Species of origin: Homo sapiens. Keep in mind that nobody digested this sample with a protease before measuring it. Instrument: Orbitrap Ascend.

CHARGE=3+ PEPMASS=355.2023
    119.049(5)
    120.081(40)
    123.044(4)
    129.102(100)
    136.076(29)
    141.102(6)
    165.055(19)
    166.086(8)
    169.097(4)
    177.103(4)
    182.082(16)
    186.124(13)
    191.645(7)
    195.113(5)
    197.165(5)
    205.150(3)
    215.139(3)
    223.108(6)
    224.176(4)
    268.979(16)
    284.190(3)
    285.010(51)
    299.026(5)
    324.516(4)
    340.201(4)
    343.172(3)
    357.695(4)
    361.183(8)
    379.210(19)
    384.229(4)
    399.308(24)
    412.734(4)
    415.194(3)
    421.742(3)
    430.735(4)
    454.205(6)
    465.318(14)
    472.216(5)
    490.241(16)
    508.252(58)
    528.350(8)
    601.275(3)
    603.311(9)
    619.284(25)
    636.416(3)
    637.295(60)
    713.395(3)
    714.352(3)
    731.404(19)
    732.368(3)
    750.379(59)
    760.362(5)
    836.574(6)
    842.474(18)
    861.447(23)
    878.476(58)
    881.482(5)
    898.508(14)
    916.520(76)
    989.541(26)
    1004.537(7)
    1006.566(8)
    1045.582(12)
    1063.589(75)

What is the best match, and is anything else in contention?
GKKLEERGF
Certainty: 99%

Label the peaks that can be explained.
* 120.08 = Imm-F
* 166.09 = y1
* 169.10 = b2-NH3
* 186.12 = b2
* 205.15 = b4-H2O^2
* 223.11 = y2
* 343.17 = ERG internal
* 379.21 = y3
* 412.73 = b7-NH3^2
* 415.19 = EER internal
* 430.74 = y7-H2O^2
* 472.22 = EERG internal
* 490.24 = y4-H2O
* 508.25 = y4
* 619.28 = y5-H2O
* 637.30 = y5
* 732.37 = y6-H2O
* 750.38 = y6
* 861.45 = y7-NH3
* 878.48 = y7
* 881.48 = b8-NH3
* 898.51 = b8
* 989.54 = y8-NH3
* 1006.57 = y8
* 1063.59 = p

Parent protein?
Barrier-to-autointegration factor (BANF1, O75531), residues 31 to 39.